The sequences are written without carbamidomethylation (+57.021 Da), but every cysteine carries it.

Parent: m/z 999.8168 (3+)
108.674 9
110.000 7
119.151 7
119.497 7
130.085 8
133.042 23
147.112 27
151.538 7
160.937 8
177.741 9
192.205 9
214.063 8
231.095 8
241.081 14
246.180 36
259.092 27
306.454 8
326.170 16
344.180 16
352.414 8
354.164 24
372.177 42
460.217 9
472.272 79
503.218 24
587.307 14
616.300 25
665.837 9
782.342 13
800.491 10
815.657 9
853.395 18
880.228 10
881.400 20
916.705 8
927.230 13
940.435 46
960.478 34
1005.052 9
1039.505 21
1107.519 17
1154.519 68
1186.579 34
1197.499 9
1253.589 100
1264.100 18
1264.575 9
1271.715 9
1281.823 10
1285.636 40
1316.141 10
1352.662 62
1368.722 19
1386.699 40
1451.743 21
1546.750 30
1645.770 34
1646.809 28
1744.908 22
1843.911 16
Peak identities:
ion	m/z
y1 +K	147.11
y2 +V	246.18
y4 +PE	472.27
y5 +D	587.31
y7 +HE	853.40
y8 +S	940.44
y9 +V	1039.51
y10 +D	1154.52
y11 +V	1253.59
y12 +V	1352.66
y13 +V	1451.74
b2 +[Acetyl]-DT	259.09
b3 +L	372.18
b4 +M	503.22
b5 +I	616.30
b8 +SRT	960.48
b10 +PE	1186.58
b11 +V	1285.64
b12 +T	1386.70
b13 +C	1546.75
b14 +V	1645.77
b16 +VV	1843.91
y1-NH3	130.09
b2-H2O	241.08
b3-H2O	354.16
a2	231.10
a3	344.18
internal PEV	326.17
internal VTCV	460.22
imm C(cam)	133.04
Match: [Acetyl]-DTLMISRTPEVTCVVVDVSHEDPEVK
Posterior probability: 99%
Elemental formula: C127H209N33O46S2; Calculated mass: 2996.4471 Da; Precursor mass error: -6.2 ppm; Bond coverage: 19 of 25

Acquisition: In terms of species, the sample is from Homo sapiens. The proteins had been digested by trypsin. Which fragmentation method? HCD.